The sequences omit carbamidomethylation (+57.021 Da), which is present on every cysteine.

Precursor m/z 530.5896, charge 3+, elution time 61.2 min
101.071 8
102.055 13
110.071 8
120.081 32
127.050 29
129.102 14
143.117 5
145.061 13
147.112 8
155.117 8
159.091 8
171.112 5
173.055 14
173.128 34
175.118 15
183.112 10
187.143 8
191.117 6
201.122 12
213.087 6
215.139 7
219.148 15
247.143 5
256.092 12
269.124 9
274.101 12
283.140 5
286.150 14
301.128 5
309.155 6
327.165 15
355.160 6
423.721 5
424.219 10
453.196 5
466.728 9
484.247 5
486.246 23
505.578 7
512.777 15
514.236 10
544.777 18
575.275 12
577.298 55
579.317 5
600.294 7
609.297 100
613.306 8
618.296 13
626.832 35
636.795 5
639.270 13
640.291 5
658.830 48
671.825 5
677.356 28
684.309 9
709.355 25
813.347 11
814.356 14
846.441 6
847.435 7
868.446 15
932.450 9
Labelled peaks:
| m/z | ion |
|---|---|
| 175.118 | y1 |
| 453.196 | y3 |
| 639.270 | y4 |
| 932.450 | y7 |
| 466.728 | y7^2+ |
| 544.777 | y8^2+ |
| 609.297 | y9^2+ |
| 658.830 | y10^2+ |
| 709.355 | y11^2+ |
| 173.055 | b2 |
| 274.101 | b3 |
| 575.275 | y4-CH4SO |
| 868.446 | y7-CH4SO |
| 512.777 | y8-CH4SO^2+ |
| 577.298 | y9-CH4SO^2+ |
| 600.294 | y9-H2O^2+ |
| 626.832 | y10-CH4SO^2+ |
| 677.356 | y11-CH4SO^2+ |
| 256.092 | b3-H2O |
| 355.160 | b4-H2O |
| 145.061 | a2 |
| 102.055 | immonium E |
| 159.091 | immonium W |
Rank 1: GDTVERPPVWM[Oxidation]MR
Est. probability: 50%
Competing matches: GDTVERPPVWMM[Oxidation]R, probability 45%

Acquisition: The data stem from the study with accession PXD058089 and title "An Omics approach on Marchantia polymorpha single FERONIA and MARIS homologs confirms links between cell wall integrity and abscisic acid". Taxon: Marchantia polymorpha. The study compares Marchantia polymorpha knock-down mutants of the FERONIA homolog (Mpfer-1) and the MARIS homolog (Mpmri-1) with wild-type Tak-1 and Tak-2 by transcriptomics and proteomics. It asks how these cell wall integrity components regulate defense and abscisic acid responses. Sample details: run type: fraction series; material: thallus with rhizoids; pooled conditions: Tak-1, Tak-2, Mpfer-1, Mpmri-1; extract: strong cation exchange fractionation; fraction: SCX fraction 8. The enzyme used for digestion was trypsin. Run on Q Exactive Plus, fragmented with HCD.